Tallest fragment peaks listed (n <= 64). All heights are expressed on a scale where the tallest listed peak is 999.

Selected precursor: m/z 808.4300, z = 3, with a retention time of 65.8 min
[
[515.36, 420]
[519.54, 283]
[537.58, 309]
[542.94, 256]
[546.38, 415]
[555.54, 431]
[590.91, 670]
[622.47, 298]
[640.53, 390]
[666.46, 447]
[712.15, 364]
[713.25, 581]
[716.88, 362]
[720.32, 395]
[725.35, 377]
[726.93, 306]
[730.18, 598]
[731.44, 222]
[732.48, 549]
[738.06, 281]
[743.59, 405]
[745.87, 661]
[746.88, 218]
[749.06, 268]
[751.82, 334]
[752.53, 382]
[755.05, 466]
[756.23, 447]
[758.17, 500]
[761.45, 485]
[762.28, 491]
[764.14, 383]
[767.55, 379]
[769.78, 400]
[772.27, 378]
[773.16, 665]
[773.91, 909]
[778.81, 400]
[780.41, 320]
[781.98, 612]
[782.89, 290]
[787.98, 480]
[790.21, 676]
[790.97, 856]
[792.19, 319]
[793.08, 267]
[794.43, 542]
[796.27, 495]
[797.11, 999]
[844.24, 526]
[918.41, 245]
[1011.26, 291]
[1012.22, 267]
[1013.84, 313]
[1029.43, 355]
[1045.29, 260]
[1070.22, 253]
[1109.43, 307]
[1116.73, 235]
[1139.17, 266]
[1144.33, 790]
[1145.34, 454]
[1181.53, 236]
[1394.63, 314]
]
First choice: LRPGVTLTLSAAVDGQNFNAGGHK, probability 90%
Modifications: none
Formula: C105H171N33O33
Explained intensity: 25%
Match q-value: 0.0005
Measured neutral mass: 2422.268 Da
Residues the ladder does not order: L1-S10, G15-Q16, F18-A20
What each peak is:
[
[515.36, 420] <unassigned>
[519.54, 283] <b10++>
[537.58, 309] <unassigned>
[542.94, 256] <unassigned>
[546.38, 415] <unassigned>
[555.54, 431] <unassigned>
[590.91, 670] <b12++>
[622.47, 298] <y12++>
[640.53, 390] <b13++>
[666.46, 447] <unassigned>
[712.15, 364] <unassigned>
[713.25, 581] <unassigned>
[716.88, 362] <unassigned>
[720.32, 395] <unassigned>
[725.35, 377] <unassigned>
[726.93, 306] <unassigned>
[730.18, 598] <y7+>
[731.44, 222] <unassigned>
[732.48, 549] <unassigned>
[738.06, 281] <unassigned>
[743.59, 405] <unassigned>
[745.87, 661] <unassigned>
[746.88, 218] <unassigned>
[749.06, 268] <unassigned>
[751.82, 334] <unassigned>
[752.53, 382] <unassigned>
[755.05, 466] <unassigned>
[756.23, 447] <unassigned>
[758.17, 500] <unassigned>
[761.45, 485] <unassigned>
[762.28, 491] <unassigned>
[764.14, 383] <unassigned>
[767.55, 379] <unassigned>
[769.78, 400] <unassigned>
[772.27, 378] <unassigned>
[773.16, 665] <unassigned>
[773.91, 909] <unassigned>
[778.81, 400] <unassigned>
[780.41, 320] <unassigned>
[781.98, 612] <unassigned>
[782.89, 290] <unassigned>
[787.98, 480] <unassigned>
[790.21, 676] <b16++>
[790.97, 856] <unassigned>
[792.19, 319] <unassigned>
[793.08, 267] <unassigned>
[794.43, 542] <unassigned>
[796.27, 495] <unassigned>
[797.11, 999] <unassigned>
[844.24, 526] <y8+>
[918.41, 245] <unassigned>
[1011.26, 291] <y10-H2O+>
[1012.22, 267] <unassigned>
[1013.84, 313] <b20++>
[1029.43, 355] <y10+>
[1045.29, 260] <unassigned>
[1070.22, 253] <b22++>
[1109.43, 307] <b11+>
[1116.73, 235] <unassigned>
[1139.17, 266] <b23++>
[1144.33, 790] <y11+>
[1145.34, 454] <y11+ M+1>
[1181.53, 236] <unassigned>
[1394.63, 314] <b14+>
]

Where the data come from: Source organism: Pieris rapae rapae. Sperm from ejaculatory duct separated by panning in PBS with protease inhibitor, pelleted; tryptic peptides on 50 cm PepMap C18, 240 min gradient, Orbitrap Fusion Lumos DDA positive mode, CID MS2; label-free quantification in Proteome Discoverer 2.4. The protease here was trypsin. Instrument: Orbitrap Fusion Lumos (fragmentation by CID). Fragment m/z values are accurate only to about 0.5.